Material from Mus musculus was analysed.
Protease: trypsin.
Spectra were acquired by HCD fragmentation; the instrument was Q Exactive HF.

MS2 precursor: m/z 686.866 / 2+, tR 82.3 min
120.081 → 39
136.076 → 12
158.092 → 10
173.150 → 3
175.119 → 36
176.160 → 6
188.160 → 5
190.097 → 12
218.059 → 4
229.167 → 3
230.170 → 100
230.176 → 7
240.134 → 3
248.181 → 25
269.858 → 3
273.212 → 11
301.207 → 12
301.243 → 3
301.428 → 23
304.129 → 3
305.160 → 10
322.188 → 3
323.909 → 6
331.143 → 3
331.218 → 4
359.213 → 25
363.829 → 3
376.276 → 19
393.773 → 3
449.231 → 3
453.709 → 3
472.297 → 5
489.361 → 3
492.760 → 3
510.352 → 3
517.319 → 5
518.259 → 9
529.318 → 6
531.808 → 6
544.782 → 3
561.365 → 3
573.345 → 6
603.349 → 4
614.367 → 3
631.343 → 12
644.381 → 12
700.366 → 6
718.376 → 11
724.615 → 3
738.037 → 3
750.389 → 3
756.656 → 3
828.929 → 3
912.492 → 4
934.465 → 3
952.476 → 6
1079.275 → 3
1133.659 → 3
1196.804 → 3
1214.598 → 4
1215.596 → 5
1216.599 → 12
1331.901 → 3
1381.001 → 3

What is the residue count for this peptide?
Its length is 10 residues.

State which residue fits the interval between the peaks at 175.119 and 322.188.
The match is phenylalanine (F): gap 147.069, residue mass 147.068.

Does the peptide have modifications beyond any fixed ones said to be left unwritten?
Yes, the following: a TMT 6/10/11-plex tag on the N-terminus and carbamidomethylation on C2.

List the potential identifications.
(tmt)-AC(cam)GLSFSVFR
Probability correct: 99%
Runners-up: none close

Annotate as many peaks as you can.
y1 175.12, y2 322.19, y8 912.49, b1 301.21, b3 518.26, b4 631.34, b5 718.38, b7 952.48, y1-NH3 158.09, y2-NH3 305.16, b5-H2O 700.37, b7-H2O 934.47, a1 273.21, a4 603.35, int C(cam)GL 331.14, F immonium 120.08, whole tag 230.17

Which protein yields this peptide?
E3 ubiquitin-protein ligase RNF34 (Rnf34, Q99KR6), residues 64 to 73.